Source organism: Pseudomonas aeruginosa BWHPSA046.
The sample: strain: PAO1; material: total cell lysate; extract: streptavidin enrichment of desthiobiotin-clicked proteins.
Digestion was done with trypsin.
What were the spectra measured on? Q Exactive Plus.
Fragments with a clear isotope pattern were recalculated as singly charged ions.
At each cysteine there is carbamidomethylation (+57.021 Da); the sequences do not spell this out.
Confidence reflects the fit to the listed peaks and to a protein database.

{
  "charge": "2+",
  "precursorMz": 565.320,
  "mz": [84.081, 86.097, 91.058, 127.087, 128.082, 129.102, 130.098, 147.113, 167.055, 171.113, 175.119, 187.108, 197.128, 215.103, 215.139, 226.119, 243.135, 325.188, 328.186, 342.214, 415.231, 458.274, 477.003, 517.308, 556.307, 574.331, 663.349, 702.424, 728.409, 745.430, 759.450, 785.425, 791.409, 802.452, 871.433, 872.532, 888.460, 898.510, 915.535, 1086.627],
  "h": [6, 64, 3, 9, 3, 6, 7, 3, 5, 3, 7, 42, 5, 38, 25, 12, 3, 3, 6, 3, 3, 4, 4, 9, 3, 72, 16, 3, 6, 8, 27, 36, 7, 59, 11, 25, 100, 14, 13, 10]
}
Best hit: DVIGK(+43.01)GGATIR
Estimated confidence: 90%
PTMs: carbamylation on K5 | Molecular formula: C47H84N16O16 | Calculated monoisotopic mass: 1128.6251 Da | Intensity explained: 61% | Backbone bonds with an ion: 6 of 10 | Order taken from the database: D1-V2, G7-I10
Ions assigned:
* 86.097 = imm(L/I)
* 171.113 = internal IG
* 175.119 = y1
* 187.108 = a2
* 197.128 = internal TI-H2O
* 215.103 = b2
* 215.139 = internal TI
* 328.186 = b3
* 342.214 = internal IGK(+43.01)
* 458.274 = y9++
* 517.308 = y5
* 556.307 = b5
* 574.331 = y6
* 728.409 = y7-NH3
* 745.430 = y7
* 785.425 = y8-NH3
* 802.452 = y8
* 898.510 = y9-NH3
* 915.535 = y9